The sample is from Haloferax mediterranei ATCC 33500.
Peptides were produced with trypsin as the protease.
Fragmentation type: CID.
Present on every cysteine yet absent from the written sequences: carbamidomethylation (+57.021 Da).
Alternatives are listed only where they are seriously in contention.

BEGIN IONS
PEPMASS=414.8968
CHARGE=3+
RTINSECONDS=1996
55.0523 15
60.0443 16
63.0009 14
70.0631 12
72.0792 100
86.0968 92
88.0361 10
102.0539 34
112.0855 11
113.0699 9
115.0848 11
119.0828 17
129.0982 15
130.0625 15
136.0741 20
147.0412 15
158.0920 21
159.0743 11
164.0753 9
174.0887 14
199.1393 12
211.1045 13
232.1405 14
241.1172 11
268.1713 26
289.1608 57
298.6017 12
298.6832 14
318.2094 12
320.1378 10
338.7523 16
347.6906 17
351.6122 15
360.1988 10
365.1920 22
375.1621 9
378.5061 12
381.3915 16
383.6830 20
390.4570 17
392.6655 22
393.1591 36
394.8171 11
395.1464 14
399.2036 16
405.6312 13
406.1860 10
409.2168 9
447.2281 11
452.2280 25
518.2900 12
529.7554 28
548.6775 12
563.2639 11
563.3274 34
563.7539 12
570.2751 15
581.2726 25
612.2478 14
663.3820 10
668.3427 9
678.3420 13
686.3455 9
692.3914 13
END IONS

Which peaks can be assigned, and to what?
ion	m/z
y2	232.1405
y3	289.1608
y4	452.2280
y5	581.2726
b3	365.1920
b5	563.3274
y1-NH3	158.0920
y5-H2O	563.2639
b2-NH3	211.1045
b4-NH3	447.2281
parent-NH3(3+)	409.2168
V immonium	72.0792
L/I immonium	86.0968
E immonium	102.0539
R-NH3 immonium	112.0855
Y immonium	136.0741

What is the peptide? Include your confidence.
LNHVVVEYGGR (probable)

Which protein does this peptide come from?
Right-handed parallel beta-helix repeat-containing protein (HFX_6067, I3RAD4), residues 157 to 167.

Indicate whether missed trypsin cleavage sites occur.
No.

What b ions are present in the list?
b3 and b5.